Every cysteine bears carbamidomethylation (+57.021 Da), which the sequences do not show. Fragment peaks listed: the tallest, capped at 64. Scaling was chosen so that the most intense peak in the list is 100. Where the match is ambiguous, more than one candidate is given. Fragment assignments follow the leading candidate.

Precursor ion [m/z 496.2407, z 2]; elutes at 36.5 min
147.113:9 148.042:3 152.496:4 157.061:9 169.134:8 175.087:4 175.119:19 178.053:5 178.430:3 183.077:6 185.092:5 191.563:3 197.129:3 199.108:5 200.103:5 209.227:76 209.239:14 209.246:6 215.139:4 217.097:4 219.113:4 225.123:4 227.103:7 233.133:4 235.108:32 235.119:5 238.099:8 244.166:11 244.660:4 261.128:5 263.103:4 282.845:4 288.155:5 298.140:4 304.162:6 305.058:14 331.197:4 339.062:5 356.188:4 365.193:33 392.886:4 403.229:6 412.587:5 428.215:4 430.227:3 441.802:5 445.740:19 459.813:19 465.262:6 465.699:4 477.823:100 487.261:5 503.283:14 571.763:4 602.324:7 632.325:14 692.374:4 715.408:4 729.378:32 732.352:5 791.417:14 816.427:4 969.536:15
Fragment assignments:
147.113	y1
235.108	a2
244.166	y2
263.103	b2
298.140	internal PEA
331.197	y3
356.188	y7-18^2
365.193	y7^2
503.283	y5
632.325	y6
729.378	y7
Call: DFPEATSPK (confidence 99%)
PTMs: none
Theoretical neutral mass: 990.4658 Da
Explained intensity: 24%
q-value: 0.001
Source protein: Kininogen-1 (Kng1, O08677)
Residues: 622-630
Measured neutral mass: 990.467 Da
Cleavage: one end was not made by the enzyme

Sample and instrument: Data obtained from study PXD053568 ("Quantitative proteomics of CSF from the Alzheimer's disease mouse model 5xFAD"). Sample origin: Mus musculus. 5 µL CSF digested with LysC/trypsin in ammonium bicarbonate with deoxycholate, reduced and alkylated, STAGE-tip C18 desalting; EASY-nLC 1000, 120 min gradient, Q Exactive HF, DDA and DIA; label-free quantification. Recorded for this sample: material: cerebrospinal fluid. Proteins were subjected to digestion with trypsin. The instrument was Q Exactive HF, and the fragmentation method was HCD.